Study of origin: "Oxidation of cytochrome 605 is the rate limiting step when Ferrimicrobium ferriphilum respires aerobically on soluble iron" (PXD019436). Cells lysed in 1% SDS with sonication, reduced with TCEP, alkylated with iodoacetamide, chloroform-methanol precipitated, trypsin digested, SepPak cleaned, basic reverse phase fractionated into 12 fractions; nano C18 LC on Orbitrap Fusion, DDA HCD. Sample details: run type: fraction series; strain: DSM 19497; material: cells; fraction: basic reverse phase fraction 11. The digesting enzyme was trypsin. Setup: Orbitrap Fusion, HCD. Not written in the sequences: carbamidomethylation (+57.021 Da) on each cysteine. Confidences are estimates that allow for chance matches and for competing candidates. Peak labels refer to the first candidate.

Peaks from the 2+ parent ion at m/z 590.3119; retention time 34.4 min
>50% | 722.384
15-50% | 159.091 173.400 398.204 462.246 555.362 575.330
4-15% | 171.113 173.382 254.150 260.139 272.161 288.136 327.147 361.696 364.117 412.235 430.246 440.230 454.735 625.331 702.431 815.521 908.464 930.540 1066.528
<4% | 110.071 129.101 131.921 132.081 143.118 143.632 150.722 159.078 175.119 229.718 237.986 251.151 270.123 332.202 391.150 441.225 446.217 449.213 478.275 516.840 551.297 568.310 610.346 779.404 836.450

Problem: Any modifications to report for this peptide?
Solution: No modification to report.

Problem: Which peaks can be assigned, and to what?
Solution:
ion	m/z
y3	398.204
y5	568.310
y6	625.331
y7	722.384
y7++	361.696
y8	908.464
y8++	454.735
y10	1066.528
b2	171.113
b3	272.161
b3-H2O	254.150
b4-H2O	440.230
a2	143.118
int GT	159.078
int IH	251.151
int TW-CO	260.139
int TW-H2O	270.123
int TW	288.136
int PGGIH	462.246
int PGGIHI	575.330
H immonium	110.071
W immonium	159.091

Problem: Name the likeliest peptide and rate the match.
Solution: LGTWPGGIHIE
P(correct): 99%

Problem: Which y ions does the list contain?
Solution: y3, y5, y6, y7, y8 and y10.

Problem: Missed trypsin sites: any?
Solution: None.

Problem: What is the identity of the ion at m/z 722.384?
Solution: The peak at m/z 722.384 is the ion y7, which here means the last 7 residues (PGGIHIE), charge 1+.